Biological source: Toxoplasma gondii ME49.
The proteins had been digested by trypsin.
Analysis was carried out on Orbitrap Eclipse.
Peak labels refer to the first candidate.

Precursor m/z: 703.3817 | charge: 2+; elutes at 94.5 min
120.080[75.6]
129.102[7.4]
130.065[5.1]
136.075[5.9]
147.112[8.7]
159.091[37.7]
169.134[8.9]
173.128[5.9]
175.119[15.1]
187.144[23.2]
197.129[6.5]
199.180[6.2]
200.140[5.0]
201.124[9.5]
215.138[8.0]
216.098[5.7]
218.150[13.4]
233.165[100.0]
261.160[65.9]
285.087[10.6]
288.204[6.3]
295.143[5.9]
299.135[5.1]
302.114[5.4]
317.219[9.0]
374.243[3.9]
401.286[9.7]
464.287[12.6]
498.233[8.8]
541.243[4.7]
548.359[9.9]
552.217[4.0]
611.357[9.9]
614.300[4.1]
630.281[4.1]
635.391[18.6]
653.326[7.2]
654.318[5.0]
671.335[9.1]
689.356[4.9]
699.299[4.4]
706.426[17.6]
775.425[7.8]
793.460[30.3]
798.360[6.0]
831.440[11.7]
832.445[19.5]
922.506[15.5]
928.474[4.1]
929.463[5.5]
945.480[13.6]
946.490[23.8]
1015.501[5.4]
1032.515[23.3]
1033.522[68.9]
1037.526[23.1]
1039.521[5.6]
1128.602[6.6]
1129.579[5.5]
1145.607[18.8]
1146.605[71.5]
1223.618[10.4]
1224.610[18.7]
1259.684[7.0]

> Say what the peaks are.
147.112 is y1 +K, 218.150 is y2 +A, 317.219 is y3 +V, 464.287 is y4 +F, 611.357 is y5 +F, 831.440 is y7 +GY, 945.480 is y8 +N, 1032.515 is y9 +S, 1145.607 is y10 +L, 261.160 is b2 +FL, 374.243 is b3 +L, 129.102 is y1-H2O, 200.140 is y2-H2O, 201.124 is y2-NH3, 233.165 is a2, 120.080 is Imm-F, 136.075 is Imm-Y

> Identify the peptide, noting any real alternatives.
FLLSNGYFFVAK (very strong)

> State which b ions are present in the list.
b2 and b3.

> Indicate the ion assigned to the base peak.
The signal at m/z 233.165 corresponds to a2, namely the first 2 residues (FL), charge 1+, minus CO.

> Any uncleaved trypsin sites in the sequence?
No.